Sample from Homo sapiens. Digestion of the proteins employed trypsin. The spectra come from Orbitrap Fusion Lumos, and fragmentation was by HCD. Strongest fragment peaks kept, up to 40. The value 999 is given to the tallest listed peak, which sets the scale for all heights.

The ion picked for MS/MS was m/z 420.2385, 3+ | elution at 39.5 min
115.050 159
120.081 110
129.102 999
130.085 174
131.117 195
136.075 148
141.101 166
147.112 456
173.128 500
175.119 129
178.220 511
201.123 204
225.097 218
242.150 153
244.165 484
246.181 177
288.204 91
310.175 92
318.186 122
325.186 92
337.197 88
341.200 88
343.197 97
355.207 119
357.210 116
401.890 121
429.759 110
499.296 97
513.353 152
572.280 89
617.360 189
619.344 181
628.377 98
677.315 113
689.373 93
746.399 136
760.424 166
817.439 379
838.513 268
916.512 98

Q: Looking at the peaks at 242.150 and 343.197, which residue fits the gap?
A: Between the peaks lies a gap of 101.047, matching threonine (T), for which the residue mass is 101.048.

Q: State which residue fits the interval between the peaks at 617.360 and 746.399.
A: The residue mass of glutamate (E) is 129.043, which matches the gap of 129.039.

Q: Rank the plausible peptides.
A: LQTVAEK(+114.04)EVK (99%)

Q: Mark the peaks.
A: 147.112: y(1) +K | 246.181: y(2) +V | 617.360: y(4) +K(+114.04)E | 746.399: y(5) +E | 817.439: y(6) +A | 916.512: y(7) +V | 242.150: b(2) +LQ | 343.197: b(3) +T | 129.102: y(1)-H2O | 130.085: y(1)-NH3 | 357.210: y(3)-H2O | 325.186: b(3)-H2O